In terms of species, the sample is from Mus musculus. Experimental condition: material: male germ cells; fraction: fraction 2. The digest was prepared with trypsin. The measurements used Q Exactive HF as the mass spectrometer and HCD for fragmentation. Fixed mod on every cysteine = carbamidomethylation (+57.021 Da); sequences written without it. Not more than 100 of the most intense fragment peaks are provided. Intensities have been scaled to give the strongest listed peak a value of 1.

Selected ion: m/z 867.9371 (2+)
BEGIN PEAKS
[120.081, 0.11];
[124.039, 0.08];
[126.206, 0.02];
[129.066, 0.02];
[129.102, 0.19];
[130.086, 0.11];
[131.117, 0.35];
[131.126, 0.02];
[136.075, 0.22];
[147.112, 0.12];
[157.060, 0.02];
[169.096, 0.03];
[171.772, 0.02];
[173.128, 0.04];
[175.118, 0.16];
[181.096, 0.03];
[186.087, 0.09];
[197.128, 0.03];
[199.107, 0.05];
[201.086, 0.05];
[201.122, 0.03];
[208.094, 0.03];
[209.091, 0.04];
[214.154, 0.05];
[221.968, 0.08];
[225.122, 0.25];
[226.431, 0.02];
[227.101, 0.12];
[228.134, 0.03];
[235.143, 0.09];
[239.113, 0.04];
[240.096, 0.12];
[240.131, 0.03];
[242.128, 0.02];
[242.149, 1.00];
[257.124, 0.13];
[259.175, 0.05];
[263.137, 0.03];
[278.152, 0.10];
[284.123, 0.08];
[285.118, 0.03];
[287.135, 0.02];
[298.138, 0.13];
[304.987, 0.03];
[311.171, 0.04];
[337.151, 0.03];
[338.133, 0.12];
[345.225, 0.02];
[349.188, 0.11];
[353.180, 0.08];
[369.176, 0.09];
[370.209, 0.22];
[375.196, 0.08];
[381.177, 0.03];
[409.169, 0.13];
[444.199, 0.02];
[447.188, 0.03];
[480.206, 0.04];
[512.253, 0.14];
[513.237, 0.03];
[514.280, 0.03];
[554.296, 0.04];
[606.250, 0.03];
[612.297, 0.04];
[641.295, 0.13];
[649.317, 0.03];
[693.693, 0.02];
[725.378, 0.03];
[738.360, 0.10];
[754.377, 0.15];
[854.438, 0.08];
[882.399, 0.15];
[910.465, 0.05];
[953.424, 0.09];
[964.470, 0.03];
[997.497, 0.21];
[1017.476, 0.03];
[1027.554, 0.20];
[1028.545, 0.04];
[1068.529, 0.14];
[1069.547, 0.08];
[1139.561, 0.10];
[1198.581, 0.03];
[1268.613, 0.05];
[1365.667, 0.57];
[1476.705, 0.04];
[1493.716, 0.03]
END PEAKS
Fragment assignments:
* 147.11 = y1
* 278.15 = y2
* 349.19 = y3
* 512.25 = y4
* 641.30 = y5
* 754.38 = y6
* 910.47 = y8
* 997.50 = y9
* 1068.53 = y10
* 1139.56 = y11
* 1268.61 = y12
* 1365.67 = y13
* 1493.72 = y14
* 242.15 = b2
* 370.21 = b3
* 129.10 = y1-H2O
* 130.09 = y1-NH3
* 1476.71 = y14-NH3
* 738.36 = y14-H2O^2+
* 225.12 = b2-NH3
* 353.18 = b3-NH3
* 964.47 = b10-NH3
* 214.15 = a2
* 199.11 = internal-PE-CO
* 201.09 = internal-EA
* 209.09 = internal-PE-H2O
* 227.10 = internal-PE
* 257.12 = internal-QQ
* 287.14 = internal-AASG
* 298.14 = internal-PEA
* 369.18 = internal-PEAA
* 136.08 = imm(Y)
Call: LQQPEAASGVLEYAMK - high, 99%
Elemental formula: C76H123N19O25S
Theoretical neutral mass: 1733.8658 Da
Share of listed intensity explained: 60%
From protein: Serine/threonine-protein kinase mTOR (Mtor, Q9JLN9)
Residues: 1423-1438
Protein's organism: Mus musculus
Observed mass: 1733.860 Da
Stretches of unproven order: L1-Q2, G9-V10